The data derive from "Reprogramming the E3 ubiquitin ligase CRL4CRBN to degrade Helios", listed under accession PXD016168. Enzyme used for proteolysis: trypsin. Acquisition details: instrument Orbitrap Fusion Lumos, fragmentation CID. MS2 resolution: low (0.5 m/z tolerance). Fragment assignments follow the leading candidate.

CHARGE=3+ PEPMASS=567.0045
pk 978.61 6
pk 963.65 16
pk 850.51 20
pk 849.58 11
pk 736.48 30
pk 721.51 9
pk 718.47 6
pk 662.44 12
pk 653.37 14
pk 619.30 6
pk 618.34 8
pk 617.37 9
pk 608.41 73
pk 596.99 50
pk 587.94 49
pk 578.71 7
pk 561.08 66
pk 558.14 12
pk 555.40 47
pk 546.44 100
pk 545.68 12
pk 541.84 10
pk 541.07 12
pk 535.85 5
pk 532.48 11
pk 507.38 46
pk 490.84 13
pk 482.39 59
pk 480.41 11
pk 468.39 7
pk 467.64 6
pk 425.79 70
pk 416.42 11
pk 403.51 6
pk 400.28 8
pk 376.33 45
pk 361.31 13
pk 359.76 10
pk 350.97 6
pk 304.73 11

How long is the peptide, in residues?
Residues: 10.

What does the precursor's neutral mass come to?
1697.992 Da, i.e. (m/z − 1.00728) × 3.

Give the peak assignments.
304.73 = b3 2+ or y3 2+; 361.31 = b4 2+; 376.33 = y1; 416.42 = y5-H2O 2+; 480.41 = b2; 482.39 = b6 2+; 507.38 = y2; 546.44 = y7 2+ or b7 2+; 561.08 = p-H2O 3+; 587.94 = b8-H2O 2+; 596.99 = b8 2+; 608.41 = y3 or b3; 653.37 = b9-H2O 2+; 662.44 = b9 2+; 718.47 = y4-H2O; 721.51 = b4; 736.48 = y4; 849.58 = y5; 850.51 = b5; 963.65 = b6; 978.61 = y6

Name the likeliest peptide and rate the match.
[+229.1629]-IHQLELQTMK[+229.1629]
ID confidence: 99%

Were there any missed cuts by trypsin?
None were missed.

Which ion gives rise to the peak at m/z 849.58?
Identity of m/z 849.58: y5 - the last 5 residues (LQTMK), charge 1+.

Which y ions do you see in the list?
y1, y2, y4, y5 and y6.